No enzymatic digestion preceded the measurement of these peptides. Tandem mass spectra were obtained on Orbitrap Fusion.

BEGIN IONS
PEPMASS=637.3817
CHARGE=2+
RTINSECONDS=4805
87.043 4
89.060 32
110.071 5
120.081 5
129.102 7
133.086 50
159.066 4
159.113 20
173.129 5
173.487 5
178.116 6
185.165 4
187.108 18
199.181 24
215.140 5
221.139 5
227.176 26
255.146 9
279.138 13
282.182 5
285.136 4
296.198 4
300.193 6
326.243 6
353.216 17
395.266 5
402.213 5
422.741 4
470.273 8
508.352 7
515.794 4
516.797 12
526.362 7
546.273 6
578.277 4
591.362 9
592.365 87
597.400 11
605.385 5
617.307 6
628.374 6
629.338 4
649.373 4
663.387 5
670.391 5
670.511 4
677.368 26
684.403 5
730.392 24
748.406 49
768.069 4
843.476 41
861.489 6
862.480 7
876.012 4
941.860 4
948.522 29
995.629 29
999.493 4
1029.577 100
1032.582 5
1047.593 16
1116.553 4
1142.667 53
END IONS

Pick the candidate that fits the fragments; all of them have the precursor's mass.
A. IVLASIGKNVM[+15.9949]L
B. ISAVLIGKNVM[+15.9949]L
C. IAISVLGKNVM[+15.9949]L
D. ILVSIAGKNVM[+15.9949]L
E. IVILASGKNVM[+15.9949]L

D, i.e. ILVSIAGKNVM[+15.9949]L. Matches (b and y ions) = 7 for A, 5 for B, 5 for C, 12 for D and 7 for E.

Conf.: secure
Assignments:
1029.58  y10-H2O+
1142.67  b11+
748.41  y7+
948.52  y9+
995.63  b10+
227.18  b2+
677.37  y6+
199.18  a2+
159.11  int. VS-CO
187.11  int. VS
1047.59  y10+
279.14  y2+
597.40  b6+
526.36  b5+
508.35  b5-H2O+
861.49  y8+
300.19  int. LVS
628.37  precursor-H2O++
326.24  b3+
684.40  y7-CH4SO+
605.39  precursor-CH4SO++
215.14  y2-CH4SO+
282.18  int. LVS-H2O
395.27  b4-H2O+